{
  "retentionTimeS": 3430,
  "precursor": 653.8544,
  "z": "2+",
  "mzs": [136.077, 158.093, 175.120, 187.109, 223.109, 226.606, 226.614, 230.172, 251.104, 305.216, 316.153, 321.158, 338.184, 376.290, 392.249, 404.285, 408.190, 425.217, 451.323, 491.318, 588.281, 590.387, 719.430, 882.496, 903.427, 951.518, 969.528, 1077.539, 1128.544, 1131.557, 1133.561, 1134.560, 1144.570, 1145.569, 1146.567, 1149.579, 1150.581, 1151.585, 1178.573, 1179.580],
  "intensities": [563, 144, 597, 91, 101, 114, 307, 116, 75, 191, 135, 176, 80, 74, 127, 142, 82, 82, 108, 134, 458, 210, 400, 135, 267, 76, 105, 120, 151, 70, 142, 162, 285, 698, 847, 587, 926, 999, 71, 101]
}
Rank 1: [TMTpro]-VSVEYSYR [0.99]
Modified residues: a TMTpro tag on the N-terminus | Molecular formula: C53[13C]7H92N12[15N]2O18 | Calculated mass: 1305.6890 Da | Precursor mass error: +4.0 ppm | Explained intensity: 40% | Backbone bonds with an ion: 7 of 7 | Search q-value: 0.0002 | Observed mass: 1305.694 Da | Stretches of unproven order: none
What each peak is: 136.077 [immonium Y]; 158.093 [y1-NH3]; 175.120 [y1]; 305.216 [tag ion]; 316.153 [int. SVE]; 321.158 [y2-NH3]; 338.184 [y2]; 376.290 [a1]; 404.285 [b1]; 408.190 [y3-NH3]; 425.217 [y3]; 491.318 [b2]; 588.281 [y4]; 590.387 [b3]; 719.430 [b4]; 882.496 [b5]; 903.427 [y7]; 951.518 [b6-H2O]; 969.528 [b6]

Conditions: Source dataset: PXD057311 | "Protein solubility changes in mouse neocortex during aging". The specimen is from Mus musculus. Sample details: run type: fraction series; material: neocortex; fraction: basic pH fraction 64. Cleaved with trypsin. The instrument was Orbitrap Exploris 480, and the fragmentation method was HCD.